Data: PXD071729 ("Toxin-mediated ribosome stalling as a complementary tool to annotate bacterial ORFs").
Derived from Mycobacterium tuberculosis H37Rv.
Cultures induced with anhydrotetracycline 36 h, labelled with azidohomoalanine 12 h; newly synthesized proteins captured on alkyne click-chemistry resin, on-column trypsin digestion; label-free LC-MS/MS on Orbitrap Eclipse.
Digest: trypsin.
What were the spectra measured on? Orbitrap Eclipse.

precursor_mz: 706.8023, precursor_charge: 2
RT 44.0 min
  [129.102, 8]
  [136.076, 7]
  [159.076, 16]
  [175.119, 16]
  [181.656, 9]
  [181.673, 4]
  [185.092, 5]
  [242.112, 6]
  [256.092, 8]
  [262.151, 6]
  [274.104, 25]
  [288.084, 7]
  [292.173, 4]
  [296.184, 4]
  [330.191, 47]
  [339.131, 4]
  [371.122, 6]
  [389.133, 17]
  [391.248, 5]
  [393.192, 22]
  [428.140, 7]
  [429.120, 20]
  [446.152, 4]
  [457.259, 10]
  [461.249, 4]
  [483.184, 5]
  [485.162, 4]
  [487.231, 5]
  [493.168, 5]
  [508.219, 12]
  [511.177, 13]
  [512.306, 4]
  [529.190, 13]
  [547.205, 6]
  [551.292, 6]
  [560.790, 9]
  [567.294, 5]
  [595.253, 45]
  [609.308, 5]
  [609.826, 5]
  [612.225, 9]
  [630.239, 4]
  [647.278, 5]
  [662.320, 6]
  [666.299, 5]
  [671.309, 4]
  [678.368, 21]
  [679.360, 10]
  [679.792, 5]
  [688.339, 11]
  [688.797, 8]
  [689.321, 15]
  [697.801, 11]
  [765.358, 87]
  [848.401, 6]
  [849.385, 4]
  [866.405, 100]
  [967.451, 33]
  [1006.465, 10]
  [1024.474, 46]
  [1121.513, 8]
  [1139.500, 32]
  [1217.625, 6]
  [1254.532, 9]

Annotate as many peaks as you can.
y1+ +R at 175.119 | y2+ +S at 262.151 | y3+ +M at 393.192 | y4+ +D at 508.219 | y5+ +S at 595.253 | y7+ +GL at 765.358 | y8+ +T at 866.405 | y9+ +T at 967.451 | y10+ +G at 1024.474 | y11+ +D at 1139.500 | y12+ +D at 1254.532 | b2+ +TG at 159.076 | b3+ +D at 274.104 | b4+ +D at 389.133 | b5+ +G at 446.152 | b6+ +T at 547.205 | y8-H2O+ at 848.401 | y8-NH3+ at 849.385 | y10-H2O+ at 1006.465 | y13-H2O++ at 647.278 | b3-H2O+ at 256.092 | b4-H2O+ at 371.122 | b5-H2O+ at 428.140 | b6-H2O+ at 529.190 | b7-H2O+ at 630.239 | parent-H2O++ at 697.801 | int. GDD at 288.084

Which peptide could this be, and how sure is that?
TGDDGTTGLSDMSR (firm)

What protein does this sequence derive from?
Corrinoid adenosyltransferase (Rv1314c, P9WP99), residues 12 to 25.